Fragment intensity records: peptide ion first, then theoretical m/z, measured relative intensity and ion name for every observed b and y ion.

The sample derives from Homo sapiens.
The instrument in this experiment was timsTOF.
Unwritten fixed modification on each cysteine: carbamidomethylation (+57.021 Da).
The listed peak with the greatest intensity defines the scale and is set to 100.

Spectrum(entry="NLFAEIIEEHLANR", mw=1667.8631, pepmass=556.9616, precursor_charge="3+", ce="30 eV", mz=[375.203,473.283,610.342,612.323,721.375,739.385,868.427,981.511], rel_int=[67,75,29,100,97,50,54,47], ion=["b3","y4","y5","y10++","y12++","y6","y7","y8"])

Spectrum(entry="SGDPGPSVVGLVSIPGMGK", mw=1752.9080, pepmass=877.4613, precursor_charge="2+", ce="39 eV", mz=[260.088,335.175,357.140,392.196,414.162,489.249,511.215,598.247,602.333,689.365,697.315,788.433,796.384,853.405,901.518,958.539,966.489,1057.607,1065.557,1152.589,1156.676,1243.708,1265.674,1340.761,1397.782,1494.835,1607.810], rel_int=[17,21,13,17,16,100,11,12,7,12,25,13,17,14,13,17,10,27,16,7,16,14,7,14,6,12,13], ion=["b3","y3","b4","y4","b5","y5","b6","b7","y6","y7","b8","y8","b9","b10","y9","y10","b11","y11","b12","b13","y12","y13","b14","y14","y15","y16","b18"])

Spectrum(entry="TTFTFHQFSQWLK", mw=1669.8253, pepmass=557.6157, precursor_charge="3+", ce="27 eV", mz=[350.171,537.280,574.335,610.814,661.338,661.367,734.872,735.346,785.396,808.435,936.494,1073.553], rel_int=[61,58,23,68,52,32,100,52,39,18,25,36], ion=["b3","y8++","y4","y9++","y10++","y5","y11++","b6","y12++","y6","y7","y8"])

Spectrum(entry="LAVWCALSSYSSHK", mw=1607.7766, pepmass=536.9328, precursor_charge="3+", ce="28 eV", mz=[354.669,371.204,398.185,458.236,570.261,621.299,630.307,663.301,701.344,708.331,712.835,748.354,795.363,814.428,908.447,979.484,1139.515], rel_int=[100,76,68,61,34,60,24,67,37,27,82,45,64,39,55,16,34], ion=["y6++","y3","y7++","y4","y10++","y5","b5","y11++","b6","y6","y12++","y13++","y7","b7","y8","y9","y10"])

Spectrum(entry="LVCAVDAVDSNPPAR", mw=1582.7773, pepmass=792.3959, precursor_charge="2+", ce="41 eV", mz=[213.160,343.209,373.190,440.262,444.228,543.296,554.305,641.337,658.323,729.360,756.363,828.428,855.432,926.469,943.455,1041.496,1140.564,1144.530,1211.601,1371.632], rel_int=[31,53,37,48,37,40,29,17,13,20,29,33,47,34,13,100,33,12,17,24], ion=["b2","y3","b3","y4","b4","b5","y5","y6","b6","b7","y7","b8","y8","y9","b9","y10","y11","b11","y12","y13"])